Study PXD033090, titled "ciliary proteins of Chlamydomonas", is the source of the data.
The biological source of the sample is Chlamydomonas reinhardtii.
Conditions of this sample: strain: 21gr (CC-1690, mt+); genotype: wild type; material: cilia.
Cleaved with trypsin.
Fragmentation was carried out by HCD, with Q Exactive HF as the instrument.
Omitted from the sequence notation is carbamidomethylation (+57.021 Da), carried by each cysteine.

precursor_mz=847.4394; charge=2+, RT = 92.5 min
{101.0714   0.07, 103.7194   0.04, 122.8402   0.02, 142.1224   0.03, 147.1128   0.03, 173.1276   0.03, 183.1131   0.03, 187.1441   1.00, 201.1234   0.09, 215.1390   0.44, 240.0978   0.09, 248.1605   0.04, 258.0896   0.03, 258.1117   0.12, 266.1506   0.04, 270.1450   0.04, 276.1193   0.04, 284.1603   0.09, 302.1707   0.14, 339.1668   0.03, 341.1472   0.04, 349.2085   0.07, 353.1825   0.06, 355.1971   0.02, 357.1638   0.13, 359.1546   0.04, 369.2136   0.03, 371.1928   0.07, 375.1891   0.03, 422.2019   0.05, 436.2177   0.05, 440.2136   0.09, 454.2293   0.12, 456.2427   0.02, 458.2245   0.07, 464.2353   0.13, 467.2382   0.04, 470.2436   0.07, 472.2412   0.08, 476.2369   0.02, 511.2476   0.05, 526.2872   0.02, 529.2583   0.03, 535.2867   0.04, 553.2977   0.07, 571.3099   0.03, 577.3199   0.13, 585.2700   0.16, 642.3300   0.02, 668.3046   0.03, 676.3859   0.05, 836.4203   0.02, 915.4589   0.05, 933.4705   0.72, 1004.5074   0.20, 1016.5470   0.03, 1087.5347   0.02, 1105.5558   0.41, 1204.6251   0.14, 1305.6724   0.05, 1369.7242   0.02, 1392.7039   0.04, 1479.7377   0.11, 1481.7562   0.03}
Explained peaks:
  147.1128 y_1 +K
  248.1605 y_2 +T
  349.2085 y_3 +T
  464.2353 y_4 +D
  577.3199 y_5 +L
  676.3859 y_6 +V
  836.4203 y_7 +C
  933.4705 y_8 +P
  467.2382 y_8++
  1004.5074 y_9 +A
  1105.5558 y_10 +T
  1204.6251 y_11 +V
  1305.6724 y_12 +T
  1392.7039 y_13 +S
  1479.7377 y_14 +S
  215.1390 b_2 +TI
  302.1707 b_3 +S
  915.4589 y_8-H2O
  284.1603 b_3-H2O
  371.1928 b_4-H2O
  472.2412 b_5-H2O
  571.3099 b_6-H2O
  187.1441 a_2
  173.1276 int IS-CO
  183.1131 int IS-H2O
  201.1234 int IS
  258.0896 int PC
  270.1450 int TAP
  276.1193 int SST
  369.2136 int VTAP
  375.1891 int SSTV
  470.2436 int PCVL
  585.2700 int PCVLD
What it could be:
1. TISSTVTAPCVLDTTK: 99%
Modified residues: only the fixed ones
Monoisotopic mass: 1692.8604 Da
Precursor error: +2.3 ppm
Matched intensity: 75%
Observed mass: 1692.864 Da
Residues the ladder does not order: T1-I2